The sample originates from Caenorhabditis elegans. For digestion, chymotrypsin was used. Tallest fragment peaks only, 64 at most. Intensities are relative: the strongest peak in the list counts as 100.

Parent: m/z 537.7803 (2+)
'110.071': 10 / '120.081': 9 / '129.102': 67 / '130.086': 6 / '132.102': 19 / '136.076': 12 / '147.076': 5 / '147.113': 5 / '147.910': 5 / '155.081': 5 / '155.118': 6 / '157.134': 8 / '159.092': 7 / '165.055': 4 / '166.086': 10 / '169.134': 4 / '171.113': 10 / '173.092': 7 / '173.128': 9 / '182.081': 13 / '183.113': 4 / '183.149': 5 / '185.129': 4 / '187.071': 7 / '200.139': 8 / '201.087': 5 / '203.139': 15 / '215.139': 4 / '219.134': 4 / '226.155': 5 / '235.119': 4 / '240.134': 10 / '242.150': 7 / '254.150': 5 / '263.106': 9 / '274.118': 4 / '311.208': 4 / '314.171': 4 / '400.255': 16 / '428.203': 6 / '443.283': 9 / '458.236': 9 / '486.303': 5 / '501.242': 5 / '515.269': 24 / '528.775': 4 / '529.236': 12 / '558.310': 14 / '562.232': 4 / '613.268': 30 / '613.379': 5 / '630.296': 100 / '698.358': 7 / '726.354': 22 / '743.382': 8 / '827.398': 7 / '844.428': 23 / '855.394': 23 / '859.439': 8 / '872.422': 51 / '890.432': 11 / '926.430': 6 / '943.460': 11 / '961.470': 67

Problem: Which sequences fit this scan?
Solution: SRRDDLEAL - secure

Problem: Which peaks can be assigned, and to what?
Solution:
m/z 132.10: y1
m/z 185.13: y2-H2O
m/z 203.14: y2
m/z 314.17: y3-H2O
m/z 428.20: b7-NH3^2+
m/z 515.27: b4
m/z 528.78: precursor-H2O^2+
m/z 613.27: b5-NH3
m/z 630.30: b5
m/z 726.35: b6-NH3
m/z 743.38: b6
m/z 844.43: a7
m/z 855.39: b7-NH3
m/z 872.42: b7
m/z 926.43: b8-NH3
m/z 943.46: b8

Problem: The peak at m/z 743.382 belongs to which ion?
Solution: Ion b6 is the peak at m/z 743.382: the first 6 residues (SRRDDL), charge 1+.

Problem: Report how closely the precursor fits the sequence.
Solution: Theoretical m/z = 537.7805, thus error = -0.5 ppm.

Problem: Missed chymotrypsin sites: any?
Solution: The chain stayed uncut after L6, which makes 1.